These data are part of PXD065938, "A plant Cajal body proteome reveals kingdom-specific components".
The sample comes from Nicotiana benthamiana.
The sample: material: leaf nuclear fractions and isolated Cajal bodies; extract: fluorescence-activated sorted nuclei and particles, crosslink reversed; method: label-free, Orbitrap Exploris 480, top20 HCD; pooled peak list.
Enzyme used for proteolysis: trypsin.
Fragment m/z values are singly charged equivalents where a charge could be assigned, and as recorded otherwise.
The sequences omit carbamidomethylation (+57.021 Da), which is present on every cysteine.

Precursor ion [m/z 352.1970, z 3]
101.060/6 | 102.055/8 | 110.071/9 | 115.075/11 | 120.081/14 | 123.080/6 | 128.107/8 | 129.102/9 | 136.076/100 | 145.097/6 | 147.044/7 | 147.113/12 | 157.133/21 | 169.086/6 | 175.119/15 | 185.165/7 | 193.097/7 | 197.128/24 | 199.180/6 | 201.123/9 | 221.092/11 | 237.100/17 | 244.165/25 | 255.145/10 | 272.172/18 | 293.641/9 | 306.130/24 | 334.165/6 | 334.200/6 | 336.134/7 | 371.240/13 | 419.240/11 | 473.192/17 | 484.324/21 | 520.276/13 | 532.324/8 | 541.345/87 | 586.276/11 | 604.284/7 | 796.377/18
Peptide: EEVDIPKPK
How sure: high
Mods: none; Chemical formula: C47H79N11O16; Precursor error: -1.4 ppm; Share of listed intensity explained: 13%; Bond coverage: 4 of 8; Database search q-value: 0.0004; Protein match: Protein CHLOROPLAST IMPORT APPARATUS 2-like (LOC107760235, A0A1S3X1I1); Residues whose order the peaks leave open: E1-D4, P6-K7
Assigned peaks:
a1 102.055
y1-H2O 129.102
y1 147.113
y2 244.165
b4 473.192
b5 586.276